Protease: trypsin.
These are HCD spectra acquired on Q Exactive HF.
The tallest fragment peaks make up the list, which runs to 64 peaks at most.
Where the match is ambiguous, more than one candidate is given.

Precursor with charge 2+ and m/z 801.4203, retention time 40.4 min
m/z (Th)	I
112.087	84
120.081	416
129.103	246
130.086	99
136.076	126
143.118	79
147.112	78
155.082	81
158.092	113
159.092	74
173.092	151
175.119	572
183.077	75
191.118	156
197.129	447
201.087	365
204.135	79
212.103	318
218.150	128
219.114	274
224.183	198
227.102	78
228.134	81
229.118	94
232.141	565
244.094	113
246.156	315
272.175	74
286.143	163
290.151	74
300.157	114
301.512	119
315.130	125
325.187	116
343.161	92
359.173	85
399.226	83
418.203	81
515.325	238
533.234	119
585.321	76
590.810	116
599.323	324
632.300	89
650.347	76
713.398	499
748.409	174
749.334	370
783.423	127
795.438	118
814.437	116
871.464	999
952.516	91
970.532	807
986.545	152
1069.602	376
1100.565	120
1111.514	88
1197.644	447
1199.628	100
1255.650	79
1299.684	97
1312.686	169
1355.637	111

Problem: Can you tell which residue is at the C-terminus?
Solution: Arginine [R].

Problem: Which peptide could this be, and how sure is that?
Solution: FAAGGEVVGTPVVADGR
Est. probability: 0.99

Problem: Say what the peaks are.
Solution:
* 112.09 = imm(R-NH3)
* 120.08 = imm(F)
* 158.09 = y1-NH3
* 175.12 = y1
* 191.12 = a2
* 197.13 = int PV
* 219.11 = b2
* 229.12 = int EV
* 232.14 = y2
* 244.09 = int GGE
* 290.15 = b3
* 315.13 = int AGGE
* 343.16 = int GGEV
* 418.20 = y4
* 533.23 = b6
* 590.81 = y12-H2O^2
* 599.32 = y6-NH3
* 632.30 = b7
* 713.40 = y7
* 814.44 = y8
* 871.46 = y9
* 952.52 = y10-H2O
* 970.53 = y10
* 1069.60 = y11
* 1255.65 = b14
* 1312.69 = y14

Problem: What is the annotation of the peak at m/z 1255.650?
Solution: Ion b14 is the peak at m/z 1255.650: the first 14 residues (FAAGGEVVGTPVVA), charge 1+.

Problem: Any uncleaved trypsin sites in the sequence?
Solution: The peptide contains none.

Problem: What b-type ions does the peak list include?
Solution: b2, b3, b6, b7 and b14.

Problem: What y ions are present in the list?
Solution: y1, y2, y4, y7, y8, y9, y10, y11 and y14.